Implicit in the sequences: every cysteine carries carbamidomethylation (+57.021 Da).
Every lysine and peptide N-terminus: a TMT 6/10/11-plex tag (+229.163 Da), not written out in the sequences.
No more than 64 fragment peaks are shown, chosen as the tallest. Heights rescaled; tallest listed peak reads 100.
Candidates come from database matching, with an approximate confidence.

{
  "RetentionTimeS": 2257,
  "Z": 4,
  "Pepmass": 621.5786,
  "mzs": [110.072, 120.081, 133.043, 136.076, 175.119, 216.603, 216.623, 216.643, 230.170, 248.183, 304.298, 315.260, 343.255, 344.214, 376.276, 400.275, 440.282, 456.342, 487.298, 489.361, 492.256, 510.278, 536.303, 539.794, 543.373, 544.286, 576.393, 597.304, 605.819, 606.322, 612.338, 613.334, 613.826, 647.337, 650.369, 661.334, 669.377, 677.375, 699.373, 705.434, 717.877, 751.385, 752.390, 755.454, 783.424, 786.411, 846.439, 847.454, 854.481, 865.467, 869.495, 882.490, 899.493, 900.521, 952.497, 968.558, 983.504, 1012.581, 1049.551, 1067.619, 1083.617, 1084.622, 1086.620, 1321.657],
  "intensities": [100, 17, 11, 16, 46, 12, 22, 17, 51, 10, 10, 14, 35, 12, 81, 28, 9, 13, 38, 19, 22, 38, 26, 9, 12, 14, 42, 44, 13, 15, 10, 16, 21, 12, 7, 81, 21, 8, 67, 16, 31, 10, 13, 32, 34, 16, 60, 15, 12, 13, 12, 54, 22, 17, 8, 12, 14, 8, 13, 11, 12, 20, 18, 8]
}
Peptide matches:
* RYADLTEDQLPSCESLK, 99%
PTMs: only the fixed ones; Molecular formula: C101[13C]8H177N25[15N]2O36S; Theoretical neutral mass: 2482.2779 Da; Intensity explained: 31%; Source protein: Phosphoglycerate mutase 1 (Pgam1, P25113); Position in protein: 141-157; Precursor neutral mass: 2482.285 Da
Fragment matches:
376.276  y1
489.361  y2
576.393  y3
705.434  y4
865.467  y5
952.497  y6
1049.551  y7
539.794  b7++
597.304  b8++
1321.657  b9
661.334  b9++
717.877  b10++
344.214  y4-H2O++
847.454  y5-H2O
133.043  imm C(cam)
136.076  imm Y
230.170  intact tag

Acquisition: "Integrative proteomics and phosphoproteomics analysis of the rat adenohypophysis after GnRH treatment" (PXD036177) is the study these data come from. The origin of the sample is Rattus norvegicus. The peptides result from digestion with trypsin. Note that the data were acquired on Q Exactive HF with HCD fragmentation.